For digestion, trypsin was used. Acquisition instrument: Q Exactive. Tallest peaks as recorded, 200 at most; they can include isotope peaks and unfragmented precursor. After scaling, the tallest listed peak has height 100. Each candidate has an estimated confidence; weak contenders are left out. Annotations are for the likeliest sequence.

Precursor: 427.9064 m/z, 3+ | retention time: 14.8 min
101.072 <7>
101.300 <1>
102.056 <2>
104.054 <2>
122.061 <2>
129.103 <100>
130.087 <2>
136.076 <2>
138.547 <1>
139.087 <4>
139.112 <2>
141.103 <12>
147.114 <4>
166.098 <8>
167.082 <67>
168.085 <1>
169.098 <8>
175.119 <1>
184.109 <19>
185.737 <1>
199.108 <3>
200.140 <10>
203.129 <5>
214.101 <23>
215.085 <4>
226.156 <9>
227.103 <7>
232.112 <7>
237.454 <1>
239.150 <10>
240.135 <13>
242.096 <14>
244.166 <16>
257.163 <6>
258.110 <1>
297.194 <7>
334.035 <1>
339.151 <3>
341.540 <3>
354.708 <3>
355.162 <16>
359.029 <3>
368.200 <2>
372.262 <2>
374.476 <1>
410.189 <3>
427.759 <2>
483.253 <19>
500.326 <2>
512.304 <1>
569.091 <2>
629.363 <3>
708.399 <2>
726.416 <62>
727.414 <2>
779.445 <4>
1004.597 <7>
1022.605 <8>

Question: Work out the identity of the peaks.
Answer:
147.114: y1 +K
244.166: y2 +P
372.262: y3 +K
500.326: y4 +Q
629.363: y5 +E
726.416: y6 +P
1022.605: y9 +PAK
341.540: y9³⁺
129.103: y1-H2O
130.087: y1-NH3
226.156: y2-H2O
354.708: y6-H2O²⁺
1004.597: y9-H2O
242.096: b2-H2O
339.151: b3-H2O
410.189: b4-H2O
101.072: a1
232.112: a2
297.194: internal-PAK
355.162: internal-PEQ
102.056: E immonium
104.054: M immonium
727.414: y6 13C

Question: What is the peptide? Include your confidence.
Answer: QMPAKPEQKPK
Certainty: very strong